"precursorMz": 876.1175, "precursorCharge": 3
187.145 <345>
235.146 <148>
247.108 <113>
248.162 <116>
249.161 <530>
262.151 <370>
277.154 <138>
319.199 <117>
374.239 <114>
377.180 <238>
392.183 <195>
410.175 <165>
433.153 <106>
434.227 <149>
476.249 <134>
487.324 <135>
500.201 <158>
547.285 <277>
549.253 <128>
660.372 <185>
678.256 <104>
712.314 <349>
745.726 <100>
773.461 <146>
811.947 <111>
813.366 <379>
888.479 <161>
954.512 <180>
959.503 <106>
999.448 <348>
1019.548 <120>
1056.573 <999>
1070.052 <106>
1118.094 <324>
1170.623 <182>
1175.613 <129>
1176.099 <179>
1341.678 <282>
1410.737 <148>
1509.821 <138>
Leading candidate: LYDPTEGDIIVNDSHNLKDINLK (confidence 90%)
Chemical formula: C115H184N30O40
Calculated mass: 2625.3286 Da
Precursor mass error: +0.8 ppm
Explained intensity: 28%
Bonds covered: 8 of 22
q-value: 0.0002
Order not fixed by the main ion series: L1-Y2, P4-E6, G7-I9, N12-D19, N21-K23
Fragment assignments: y3 at 374.24 | y4 at 487.32 | y12 at 1410.74 | y13 at 1509.82 | y14 2+ at 811.95 | y17 2+ at 954.51 | y20 2+ at 1118.09 | y20 3+ at 745.73 | y21 2+ at 1175.61 | b2 at 277.15 | b3 at 392.18 | a2 at 249.16 | int(PTEGD) at 500.20

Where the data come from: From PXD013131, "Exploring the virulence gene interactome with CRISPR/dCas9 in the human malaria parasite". The sample was sourced from Plasmodium falciparum 3D7. Sample conditions: strain: 3D7. Digestion enzyme: trypsin. Mass spectrometer: Q Exactive HF-X. Fragmentation method: HCD.